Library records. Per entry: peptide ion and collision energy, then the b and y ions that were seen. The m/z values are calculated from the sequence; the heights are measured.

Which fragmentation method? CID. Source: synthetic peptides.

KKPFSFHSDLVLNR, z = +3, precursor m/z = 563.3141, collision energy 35
-----
mz=175.12 int=0.01 [y1]
mz=251.16 int=0.01 [y4 2+]
mz=251.16 int=0.01 [b4 2+]
mz=257.20 int=0.03 [b2]
mz=289.16 int=0.01 [y2]
mz=307.70 int=0.01 [y5 2+]
mz=354.25 int=0.01 [b3]
mz=365.22 int=0.01 [y6 2+]
mz=368.21 int=0.01 [b6 2+]
mz=402.25 int=0.04 [y3]
mz=436.74 int=0.04 [b7 2+]
mz=477.26 int=0.04 [y8 2+]
mz=480.26 int=0.02 [b8 2+]
mz=501.31 int=0.04 [y4]
mz=501.32 int=0.04 [b4]
mz=537.77 int=0.03 [b9 2+]
mz=550.80 int=0.01 [y9 2+]
mz=588.35 int=0.01 [b5]
mz=594.31 int=0.06 [y10 2+]
mz=594.31 int=0.06 [b10 2+]
mz=614.40 int=0.04 [y5]
mz=643.85 int=0.04 [b11 2+]
mz=667.85 int=0.03 [y11 2+]
mz=700.39 int=0.01 [b12 2+]
mz=716.37 int=1.00 [y12 2+]
mz=729.43 int=0.03 [y6]
mz=735.42 int=0.01 [b6]
mz=757.41 int=0.01 [b13 2+]
mz=780.42 int=0.23 [y13 2+]
mz=816.46 int=0.07 [y7]
mz=872.48 int=0.01 [b7]
mz=953.52 int=0.02 [y8]
mz=959.51 int=0.01 [b8]
mz=1074.54 int=0.01 [b9]
mz=1100.58 int=0.01 [y9]
mz=1187.62 int=0.01 [y10]
mz=1187.62 int=0.01 [b10]
mz=1334.69 int=0.01 [y11]
mz=1399.77 int=0.01 [b12]
mz=1431.74 int=0.01 [y12]
-----

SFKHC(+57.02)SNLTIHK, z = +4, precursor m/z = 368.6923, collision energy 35
-----
mz=133.09 int=0.02 [y3 3+]
mz=142.59 int=0.02 [y2 2+]
mz=147.11 int=0.11 [y1]
mz=167.43 int=0.02 [b4 3+]
mz=182.10 int=0.01 [b3 2+]
mz=199.13 int=0.08 [y3 2+]
mz=204.47 int=0.01 [y5 3+]
mz=235.11 int=0.21 [b2]
mz=249.66 int=0.12 [y4 2+]
mz=249.78 int=0.12 [b6 3+]
mz=250.63 int=0.26 [b4 2+]
mz=271.49 int=0.02 [y7 3+]
mz=284.17 int=0.34 [y2]
mz=306.20 int=0.10 [y5 2+]
mz=324.84 int=0.19 [y8 3+]
mz=325.49 int=0.19 [b8 3+]
mz=359.17 int=0.18 [b9 3+]
mz=363.20 int=0.18 [b3]
mz=363.22 int=0.18 [y6 2+]
mz=370.52 int=0.01 [y9 3+]
mz=374.17 int=0.30 [b6 2+]
mz=396.87 int=0.03 [b10 3+]
mz=397.26 int=0.85 [y3]
mz=406.73 int=0.08 [y7 2+]
mz=413.22 int=0.61 [y10 3+]
mz=431.19 int=0.75 [b7 2+]
mz=442.55 int=0.32 [b11 3+]
mz=462.24 int=0.43 [y11 3+]
mz=486.75 int=0.27 [y8 2+]
mz=487.73 int=1.00 [b8 2+]
mz=498.30 int=0.37 [y4]
mz=500.26 int=0.06 [b4]
mz=538.25 int=0.17 [b9 2+]
mz=555.28 int=0.08 [y9 2+]
mz=594.80 int=0.05 [b10 2+]
mz=611.39 int=0.02 [y5]
mz=660.29 int=0.01 [b5]
mz=725.43 int=0.01 [y6]
mz=747.32 int=0.01 [b6]
mz=812.46 int=0.01 [y7]
mz=861.37 int=0.01 [b7]
mz=974.45 int=0.01 [b8]
-----

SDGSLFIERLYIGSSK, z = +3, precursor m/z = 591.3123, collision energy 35
-----
mz=203.07 int=0.05 [b2]
mz=234.14 int=0.01 [y2]
mz=246.14 int=0.01 [y5 2+]
mz=260.09 int=0.01 [b3]
mz=321.18 int=0.01 [y3]
mz=327.68 int=0.01 [y6 2+]
mz=347.12 int=0.01 [b4]
mz=378.20 int=0.04 [y4]
mz=384.22 int=0.01 [y7 2+]
mz=460.20 int=0.03 [b5]
mz=462.27 int=0.04 [y8 2+]
mz=491.28 int=0.08 [y5]
mz=503.25 int=0.04 [b9 2+]
mz=526.79 int=0.08 [y9 2+]
mz=559.80 int=0.05 [b10 2+]
mz=583.33 int=0.14 [y10 2+]
mz=607.27 int=0.01 [b6]
mz=641.33 int=0.03 [b11 2+]
mz=654.35 int=0.08 [y6]
mz=656.87 int=0.50 [y11 2+]
mz=697.87 int=0.02 [b12 2+]
mz=713.41 int=0.30 [y12 2+]
mz=720.36 int=0.01 [b7]
mz=726.38 int=0.01 [b13 2+]
mz=756.92 int=0.11 [y13 2+]
mz=767.43 int=0.03 [y7]
mz=769.90 int=0.01 [b14 2+]
mz=785.44 int=1.00 [y14 2+]
mz=813.41 int=0.01 [b15 2+]
mz=842.95 int=0.07 [y15 2+]
mz=849.40 int=0.01 [b8]
mz=923.53 int=0.01 [y8]
mz=1005.50 int=0.01 [b9]
mz=1052.57 int=0.01 [y9]
mz=1118.58 int=0.01 [b10]
mz=1281.65 int=0.01 [b11]
-----

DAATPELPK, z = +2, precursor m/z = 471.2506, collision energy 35
-----
mz=147.11 int=0.01 [y1]
mz=187.07 int=0.31 [b2]
mz=244.17 int=0.09 [y2]
mz=258.11 int=0.25 [b3]
mz=292.18 int=0.03 [y5 2+]
mz=342.70 int=0.04 [y6 2+]
mz=357.25 int=0.03 [y3]
mz=359.16 int=0.51 [b4]
mz=378.22 int=0.07 [y7 2+]
mz=413.74 int=0.05 [y8 2+]
mz=456.21 int=0.06 [b5]
mz=486.29 int=0.01 [y4]
mz=583.34 int=1.00 [y5]
mz=585.25 int=0.04 [b6]
mz=684.39 int=0.62 [y6]
mz=698.34 int=0.09 [b7]
mz=755.43 int=0.59 [y7]
mz=795.39 int=0.02 [b8]
-----

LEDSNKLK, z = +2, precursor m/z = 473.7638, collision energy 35
-----
mz=147.11 int=0.03 [y1]
mz=243.13 int=0.28 [b2]
mz=260.20 int=0.04 [y2]
mz=295.19 int=0.01 [y5 2+]
mz=344.17 int=0.05 [b6 2+]
mz=352.70 int=0.14 [y6 2+]
mz=358.16 int=0.10 [b3]
mz=388.29 int=0.03 [y3]
mz=417.22 int=0.19 [y7 2+]
mz=445.19 int=0.11 [b4]
mz=502.33 int=0.04 [y4]
mz=559.24 int=0.04 [b5]
mz=589.37 int=0.17 [y5]
mz=687.33 int=0.13 [b6]
mz=704.39 int=1.00 [y6]
mz=800.41 int=0.20 [b7]
mz=833.44 int=0.13 [y7]
-----

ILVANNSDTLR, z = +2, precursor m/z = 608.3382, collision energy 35
-----
mz=175.12 int=0.02 [y1]
mz=227.18 int=0.43 [b2]
mz=288.20 int=0.04 [y2]
mz=296.16 int=0.01 [y5 2+]
mz=326.24 int=0.21 [b3]
mz=353.18 int=0.01 [y6 2+]
mz=389.25 int=0.10 [y3]
mz=397.28 int=0.10 [b4]
mz=410.20 int=0.03 [y7 2+]
mz=445.72 int=0.04 [y8 2+]
mz=495.25 int=0.83 [y9 2+]
mz=504.28 int=0.11 [y4]
mz=511.32 int=0.05 [b5]
mz=551.80 int=0.14 [y10 2+]
mz=591.31 int=0.46 [y5]
mz=625.37 int=0.03 [b6]
mz=705.35 int=0.23 [y6]
mz=712.40 int=0.02 [b7]
mz=819.40 int=0.59 [y7]
mz=827.43 int=0.06 [b8]
mz=890.43 int=1.00 [y8]
mz=928.47 int=0.02 [b9]
mz=989.50 int=0.97 [y9]
mz=1041.56 int=0.04 [b10]
mz=1102.59 int=0.02 [y10]
-----

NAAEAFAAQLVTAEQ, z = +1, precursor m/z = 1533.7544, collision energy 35
-----
mz=457.20 int=0.01 [b5]
mz=547.27 int=0.01 [y5]
mz=604.27 int=0.02 [b6]
mz=660.36 int=0.01 [y6]
mz=675.31 int=0.03 [b7]
mz=746.35 int=0.07 [b8]
mz=788.41 int=0.06 [y7]
mz=859.45 int=0.07 [y8]
mz=874.41 int=0.15 [b9]
mz=930.49 int=0.03 [y9]
mz=987.49 int=0.61 [b10]
mz=1077.56 int=0.03 [y10]
mz=1086.56 int=0.95 [b11]
mz=1148.59 int=0.01 [y11]
mz=1187.61 int=0.41 [b12]
mz=1258.64 int=0.69 [b13]
mz=1277.64 int=0.02 [y12]
mz=1348.67 int=0.02 [y13]
mz=1387.69 int=1.00 [b14]
-----

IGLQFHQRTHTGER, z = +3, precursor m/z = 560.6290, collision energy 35
-----
mz=171.11 int=0.03 [b2]
mz=175.12 int=0.08 [y1]
mz=181.10 int=0.01 [y3 2+]
mz=231.62 int=0.01 [y4 2+]
mz=284.20 int=0.05 [b3]
mz=300.15 int=0.03 [y5 2+]
mz=304.16 int=0.02 [y2]
mz=348.70 int=0.01 [b6 2+]
mz=350.67 int=0.01 [y6 2+]
mz=361.18 int=0.05 [y3]
mz=412.26 int=0.06 [b4]
mz=412.72 int=0.06 [b7 2+]
mz=428.72 int=0.14 [y7 2+]
mz=462.23 int=0.12 [y4]
mz=492.75 int=0.41 [y8 2+]
mz=541.30 int=0.17 [b9 2+]
mz=599.29 int=0.08 [y5]
mz=609.83 int=0.10 [b10 2+]
mz=634.82 int=0.91 [y10 2+]
mz=660.35 int=0.06 [b11 2+]
mz=688.86 int=0.04 [b12 2+]
mz=696.38 int=0.13 [b6]
mz=698.85 int=0.43 [y11 2+]
mz=700.34 int=0.19 [y6]
mz=753.38 int=0.23 [b13 2+]
mz=755.39 int=0.34 [y12 2+]
mz=783.90 int=1.00 [y13 2+]
mz=824.44 int=0.05 [b7]
mz=856.44 int=0.01 [y7]
mz=980.54 int=0.01 [b8]
mz=984.50 int=0.01 [y8]
mz=1081.59 int=0.01 [b9]
mz=1218.65 int=0.01 [b10]
-----

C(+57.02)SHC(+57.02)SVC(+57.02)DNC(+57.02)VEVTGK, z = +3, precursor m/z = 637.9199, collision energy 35
-----
mz=204.13 int=0.15 [y2]
mz=248.07 int=0.01 [b2]
mz=267.15 int=0.01 [y5 2+]
mz=273.08 int=0.01 [b4 2+]
mz=305.18 int=0.50 [y3]
mz=316.60 int=0.02 [b5 2+]
mz=316.68 int=0.02 [y6 2+]
mz=366.13 int=0.15 [b6 2+]
mz=385.13 int=0.05 [b3]
mz=396.70 int=0.15 [y7 2+]
mz=404.25 int=0.43 [y4]
mz=446.15 int=0.38 [b7 2+]
mz=453.72 int=0.21 [y8 2+]
mz=503.66 int=0.34 [b8 2+]
mz=511.23 int=0.16 [y9 2+]
mz=533.29 int=0.98 [y5]
mz=545.16 int=0.05 [b4]
mz=560.68 int=0.59 [b9 2+]
mz=591.25 int=1.00 [y10 2+]
mz=632.19 int=0.91 [b5]
mz=632.36 int=0.91 [y6]
mz=640.70 int=0.03 [b10 2+]
mz=640.78 int=0.03 [y11 2+]
mz=684.30 int=0.04 [y12 2+]
mz=690.23 int=0.24 [b11 2+]
mz=731.26 int=0.69 [b6]
mz=754.75 int=0.56 [b12 2+]
mz=764.32 int=0.07 [y13 2+]
mz=792.39 int=0.53 [y7]
mz=804.29 int=0.61 [b13 2+]
mz=832.84 int=0.07 [y14 2+]
mz=854.81 int=0.49 [b14 2+]
mz=876.36 int=0.02 [y15 2+]
mz=883.32 int=0.07 [b15 2+]
mz=891.29 int=0.19 [b7]
mz=906.43 int=0.26 [y8]
mz=1006.32 int=0.13 [b8]
mz=1021.46 int=0.34 [y9]
mz=1120.36 int=0.12 [b9]
mz=1181.49 int=0.21 [y10]
mz=1280.39 int=0.01 [b10]
mz=1280.56 int=0.01 [y11]
mz=1367.59 int=0.01 [y12]
mz=1379.46 int=0.01 [b11]
-----